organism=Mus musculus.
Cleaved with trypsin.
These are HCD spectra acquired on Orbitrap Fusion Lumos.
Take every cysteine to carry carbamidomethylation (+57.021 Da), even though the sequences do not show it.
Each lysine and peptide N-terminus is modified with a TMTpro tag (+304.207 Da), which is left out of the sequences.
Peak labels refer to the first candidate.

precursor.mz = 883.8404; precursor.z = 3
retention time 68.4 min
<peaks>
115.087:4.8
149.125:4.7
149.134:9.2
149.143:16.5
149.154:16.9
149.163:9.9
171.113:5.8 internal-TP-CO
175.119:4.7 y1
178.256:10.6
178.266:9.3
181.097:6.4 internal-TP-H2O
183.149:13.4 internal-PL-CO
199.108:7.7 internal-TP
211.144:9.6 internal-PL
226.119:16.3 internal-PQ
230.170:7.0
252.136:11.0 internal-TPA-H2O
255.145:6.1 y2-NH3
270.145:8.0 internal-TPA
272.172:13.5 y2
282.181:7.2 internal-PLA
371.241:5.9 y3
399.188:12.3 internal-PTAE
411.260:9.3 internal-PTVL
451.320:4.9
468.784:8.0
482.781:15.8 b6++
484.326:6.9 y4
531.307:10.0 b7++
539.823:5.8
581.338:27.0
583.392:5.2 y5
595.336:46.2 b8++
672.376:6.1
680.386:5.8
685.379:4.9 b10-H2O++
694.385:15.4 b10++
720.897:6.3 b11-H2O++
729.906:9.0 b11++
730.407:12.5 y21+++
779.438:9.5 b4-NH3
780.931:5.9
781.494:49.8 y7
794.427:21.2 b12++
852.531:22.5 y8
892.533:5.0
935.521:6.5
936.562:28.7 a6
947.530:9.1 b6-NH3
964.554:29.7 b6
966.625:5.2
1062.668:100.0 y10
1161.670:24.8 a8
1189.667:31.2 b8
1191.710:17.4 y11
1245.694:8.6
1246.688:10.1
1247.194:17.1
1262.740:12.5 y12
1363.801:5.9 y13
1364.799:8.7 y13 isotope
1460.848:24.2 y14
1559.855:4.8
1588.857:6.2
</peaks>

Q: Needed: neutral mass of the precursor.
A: 2648.499 Da, obtained as 3 × (m/z − 1.00728).

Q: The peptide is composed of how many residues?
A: Peptide length = 22 residues.

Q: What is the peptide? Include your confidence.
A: {"RFSTPAPQPTAEPLAPTVLVPR": "firm, 99%"}